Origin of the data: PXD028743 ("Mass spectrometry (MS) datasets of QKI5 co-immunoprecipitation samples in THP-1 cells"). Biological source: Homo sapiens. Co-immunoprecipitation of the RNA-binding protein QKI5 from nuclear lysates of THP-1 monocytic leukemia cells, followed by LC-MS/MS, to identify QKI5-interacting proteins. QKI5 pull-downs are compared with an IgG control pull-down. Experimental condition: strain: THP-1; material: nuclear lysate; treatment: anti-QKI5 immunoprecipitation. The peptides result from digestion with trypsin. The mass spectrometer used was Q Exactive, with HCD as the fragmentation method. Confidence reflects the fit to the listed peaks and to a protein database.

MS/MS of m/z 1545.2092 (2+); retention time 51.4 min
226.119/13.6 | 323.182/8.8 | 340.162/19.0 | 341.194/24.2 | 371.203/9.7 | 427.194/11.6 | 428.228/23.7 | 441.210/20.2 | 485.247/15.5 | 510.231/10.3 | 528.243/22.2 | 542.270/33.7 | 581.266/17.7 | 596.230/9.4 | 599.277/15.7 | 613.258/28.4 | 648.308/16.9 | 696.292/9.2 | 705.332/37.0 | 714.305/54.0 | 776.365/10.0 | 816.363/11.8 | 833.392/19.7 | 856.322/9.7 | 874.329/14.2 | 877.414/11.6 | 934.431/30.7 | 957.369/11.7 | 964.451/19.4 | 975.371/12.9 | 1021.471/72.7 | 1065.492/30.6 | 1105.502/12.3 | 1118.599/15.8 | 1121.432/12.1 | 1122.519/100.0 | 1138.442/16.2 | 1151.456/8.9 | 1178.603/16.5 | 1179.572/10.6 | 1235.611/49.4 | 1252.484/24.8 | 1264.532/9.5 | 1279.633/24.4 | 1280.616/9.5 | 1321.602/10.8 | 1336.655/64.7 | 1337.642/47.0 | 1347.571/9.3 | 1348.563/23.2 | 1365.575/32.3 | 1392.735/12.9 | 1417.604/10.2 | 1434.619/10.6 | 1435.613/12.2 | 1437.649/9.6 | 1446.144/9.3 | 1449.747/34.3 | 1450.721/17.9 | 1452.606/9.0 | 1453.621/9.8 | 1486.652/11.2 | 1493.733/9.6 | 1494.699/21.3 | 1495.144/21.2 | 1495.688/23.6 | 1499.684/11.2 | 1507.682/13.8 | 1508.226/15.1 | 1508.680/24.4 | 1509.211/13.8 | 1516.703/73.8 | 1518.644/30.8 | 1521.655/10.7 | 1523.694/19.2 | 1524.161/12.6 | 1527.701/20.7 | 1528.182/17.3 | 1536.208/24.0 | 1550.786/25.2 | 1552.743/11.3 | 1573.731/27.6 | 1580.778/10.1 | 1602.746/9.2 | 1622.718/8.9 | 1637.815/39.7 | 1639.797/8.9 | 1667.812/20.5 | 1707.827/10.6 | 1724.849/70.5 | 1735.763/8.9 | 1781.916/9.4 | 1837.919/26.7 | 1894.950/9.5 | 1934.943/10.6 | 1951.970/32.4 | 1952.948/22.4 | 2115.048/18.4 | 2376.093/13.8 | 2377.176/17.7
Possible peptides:
- TPQNSADC(+57.02)TYNLSSTLTLTSTQYNSH(+57.02)K	75%
- another sequence or form	25%
Marked peaks: 226.12 (internal-PQ) | 323.18 (y2-H2O) | 340.16 (internal-PQN) | 341.19 (y2) | 427.19 (internal-PQNS) | 428.23 (y3) | 441.21 (b4) | 510.23 (b5-H2O) | 528.24 (b5) | 542.27 (y4) | 581.27 (b6-H2O) | 599.28 (b6) | 613.26 (internal-PQNSAD) | 696.29 (b7-H2O) | 705.33 (y5) | 714.31 (b7) | 816.36 (y6-NH3) | 833.39 (y6) | 856.32 (b8-H2O) | 874.33 (b8) | 934.43 (y7) | 957.37 (b9-H2O) | 975.37 (b9) | 1021.47 (y8) | 1105.50 (y9-NH3) | 1121.43 (b10-NH3) | 1122.52 (y9) | 1138.44 (b10) | 1179.57 (y20-H2O++) | 1235.61 (y10) | 1252.48 (b11) | 1336.66 (y11) | 1347.57 (b12-H2O) | 1348.56 (b12-NH3) | 1365.58 (b12) | 1434.62 (b13-H2O) | 1435.61 (b13-H2O iso1) | 1437.65 (y25-NH3++) | 1446.14 (y25++) | 1449.75 (y12) | 1452.61 (b13) | 1453.62 (b13 iso1) | 1494.70 (y26++) | 1536.21 (precursor-H2O++) | 1550.79 (y13) | 1637.82 (y14) | 1707.83 (y15-NH3) | 1724.85 (y15) | 1735.76 (b16-H2O) | 1837.92 (y16) | 1934.94 (y17-NH3) | 1951.97 (y17) | 2115.05 (y18) | 2376.09 (y20)